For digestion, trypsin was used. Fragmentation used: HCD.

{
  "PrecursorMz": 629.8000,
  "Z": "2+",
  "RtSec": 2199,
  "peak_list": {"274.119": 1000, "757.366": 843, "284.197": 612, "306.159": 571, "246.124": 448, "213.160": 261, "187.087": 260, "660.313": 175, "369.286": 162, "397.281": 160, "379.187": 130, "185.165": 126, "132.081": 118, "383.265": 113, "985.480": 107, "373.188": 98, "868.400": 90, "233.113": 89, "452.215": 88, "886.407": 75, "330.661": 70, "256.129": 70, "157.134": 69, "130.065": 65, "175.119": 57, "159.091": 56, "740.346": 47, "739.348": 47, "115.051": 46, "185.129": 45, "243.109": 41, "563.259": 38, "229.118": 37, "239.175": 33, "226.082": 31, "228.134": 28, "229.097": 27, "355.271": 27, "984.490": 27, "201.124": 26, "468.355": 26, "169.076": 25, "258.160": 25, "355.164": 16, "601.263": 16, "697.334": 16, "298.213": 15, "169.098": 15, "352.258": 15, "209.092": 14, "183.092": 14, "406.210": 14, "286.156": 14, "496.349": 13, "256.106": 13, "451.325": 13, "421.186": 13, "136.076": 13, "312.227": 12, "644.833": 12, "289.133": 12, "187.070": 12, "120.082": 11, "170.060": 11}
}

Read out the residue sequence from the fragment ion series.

Precursor record: m/z 629.8000 | charge 2+ | neutral mass 1257.585 Da.

y ladder from the C-terminus, baseline water + proton = 19.018:
y1 175.119: +156.101 = R
y2 306.159: +131.040 = M
y3 421.186: +115.027 = D
y5 563.259: +142.073 = a gap consistent with A + A
y6 660.313: +97.054 = P
y7 757.366: +97.053 = P
y8 886.407: +129.041 = a gap consistent with E
y9 985.480: +99.073 = V
Last y -> MH+ (whole peptide): 273.11 = a gap (could be C(+57.02) + L/I, or S + W, in either order)

The b ions, taken from the N-terminus, build up from a proton (1.007):
b2 274.119: +273.112 = a gap (could be C(+57.02) + L/I, or S + W, in either order)
b3 373.188: +99.069 = V

Partial sequence: <gap 273.112>V<gap 129.041>PP<gap 142.073>DMR.

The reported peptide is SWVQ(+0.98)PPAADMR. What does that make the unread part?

Gap 273.112 -> SW (273.111)
Gap 129.041 -> Q(+0.98) (129.043)
Gap 142.073 -> AA (142.074)
Peptide mass: 1257.581 Da (calculated).

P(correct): 99%
Peak annotations:
175.12	y1
306.16	y2
421.19	y3
563.26	y5
660.31	y6
330.66	y6++
757.37	y7
379.19	y7++
886.41	y8
985.48	y9
274.12	b2
373.19	b3
289.13	y2-NH3
739.35	y7-H2O
740.35	y7-NH3
868.40	y8-H2O
256.11	b2-H2O
246.12	a2
169.10	int(PA)
187.07	int(AD)
201.12	int(VQ(+0.98)-CO)
229.12	int(VQ(+0.98))
258.16	int(WV-CO)
286.16	int(WV)
452.22	int(PPAAD)
159.09	Imm-W